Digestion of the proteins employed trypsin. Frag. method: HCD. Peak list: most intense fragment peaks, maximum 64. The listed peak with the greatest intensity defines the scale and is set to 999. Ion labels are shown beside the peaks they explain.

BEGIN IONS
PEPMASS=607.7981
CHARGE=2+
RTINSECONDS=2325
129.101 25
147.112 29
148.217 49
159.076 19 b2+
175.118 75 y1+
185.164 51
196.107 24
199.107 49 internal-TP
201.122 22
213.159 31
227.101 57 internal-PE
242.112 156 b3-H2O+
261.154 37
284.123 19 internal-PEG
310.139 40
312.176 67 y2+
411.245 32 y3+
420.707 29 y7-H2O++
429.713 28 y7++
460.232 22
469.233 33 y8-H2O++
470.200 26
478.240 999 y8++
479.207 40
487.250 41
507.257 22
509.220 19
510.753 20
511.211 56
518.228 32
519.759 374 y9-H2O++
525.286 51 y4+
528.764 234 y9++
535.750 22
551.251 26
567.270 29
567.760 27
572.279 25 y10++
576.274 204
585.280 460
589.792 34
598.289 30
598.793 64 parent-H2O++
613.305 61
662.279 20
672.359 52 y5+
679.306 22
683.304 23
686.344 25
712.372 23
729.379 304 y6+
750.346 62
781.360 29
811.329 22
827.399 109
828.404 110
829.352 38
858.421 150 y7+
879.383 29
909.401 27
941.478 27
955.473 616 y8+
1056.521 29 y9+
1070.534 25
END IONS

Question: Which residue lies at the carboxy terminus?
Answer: That is arginine (R).

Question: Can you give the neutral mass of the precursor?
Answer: 1213.582 Da = 2 × (m/z − 1.00728).

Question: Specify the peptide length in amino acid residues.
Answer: 11 amino acid residues.

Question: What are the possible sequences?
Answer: ASTPEGFNVHR, probability 99%

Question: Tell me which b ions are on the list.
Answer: b2.

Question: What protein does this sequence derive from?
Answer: 2-oxoglutarate dehydrogenase, mitochondrial (FGENESH: predicted gene_11.277, A0A0K3CN74, Rhodotorula toruloides), residues 728 to 738; the same sequence is also encoded elsewhere (other genes: 2).

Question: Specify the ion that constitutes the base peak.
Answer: Assignment for m/z 478.240: y8++, i.e. the last 8 residues (PEGFNVHR), charge 2+.